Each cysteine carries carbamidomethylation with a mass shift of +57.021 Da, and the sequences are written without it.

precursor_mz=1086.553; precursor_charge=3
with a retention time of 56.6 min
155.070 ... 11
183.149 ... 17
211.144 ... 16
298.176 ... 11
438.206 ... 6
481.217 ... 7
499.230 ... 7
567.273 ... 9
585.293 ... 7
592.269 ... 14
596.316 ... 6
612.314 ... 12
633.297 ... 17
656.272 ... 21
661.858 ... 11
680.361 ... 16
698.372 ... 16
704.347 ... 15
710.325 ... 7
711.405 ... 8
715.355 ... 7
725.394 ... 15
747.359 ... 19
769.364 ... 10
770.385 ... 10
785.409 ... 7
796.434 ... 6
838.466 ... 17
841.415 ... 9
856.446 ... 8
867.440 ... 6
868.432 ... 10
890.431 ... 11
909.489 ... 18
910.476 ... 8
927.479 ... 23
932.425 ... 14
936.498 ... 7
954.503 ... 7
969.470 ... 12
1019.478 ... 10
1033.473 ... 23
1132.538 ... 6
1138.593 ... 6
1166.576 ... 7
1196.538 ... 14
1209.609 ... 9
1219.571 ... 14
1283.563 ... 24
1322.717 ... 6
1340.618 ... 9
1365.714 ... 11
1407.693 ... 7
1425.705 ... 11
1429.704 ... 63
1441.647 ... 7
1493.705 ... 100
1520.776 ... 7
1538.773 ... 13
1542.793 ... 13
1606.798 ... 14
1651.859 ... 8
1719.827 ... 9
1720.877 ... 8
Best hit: SEPLGTISAAPWGSALILPISYTYIAM[+15.9949]M[+15.9949]GSK
Certainty: 0.99
Modified residues: oxidation on M27 and oxidation on M28; Chemical formula: C148H233N33O45S2; Matched intensity: 66%; Bond coverage: 16 of 30; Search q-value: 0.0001; Measured neutral mass: 3256.637 Da; Stretches of unproven order: S1-T6, P11-A15, P19-I20, A26-M27, M28-K31
Peak assignments:
438.206	y4
656.272	y6
769.364	y7
932.425	y8
1033.473	y9
1196.538	y10
1283.563	y11
1493.705	y13
747.359	y13++
1606.798	y14
585.293	b6
698.372	b7
785.409	b8
856.446	b9
927.479	b10
1425.705	b15
1538.773	b16
1651.859	b17
868.432	y8-CH4SO
969.470	y9-CH4SO
1132.538	y10-CH4SO
1219.571	y11-CH4SO
1429.704	y13-CH4SO
715.355	y13-CH4SO++
1542.793	y14-CH4SO
567.273	b6-H2O
680.361	b7-H2O
1407.693	b15-H2O
1520.776	b16-H2O
183.149	internal-PL-CO
211.144	internal-PL
298.176	internal-PIS
499.230	internal-PWGSA
612.314	internal-PWGSAL

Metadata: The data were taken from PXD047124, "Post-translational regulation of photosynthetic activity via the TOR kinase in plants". Sampled organism(s): Nicotiana benthamiana. Sample conditions: material: leaf; treatment: biotin labelling; extract: streptavidin enrichment of biotinylated proteins. Protein digestion was performed with trypsin. The fragmentation method was HCD, and the measurements were made on Q Exactive.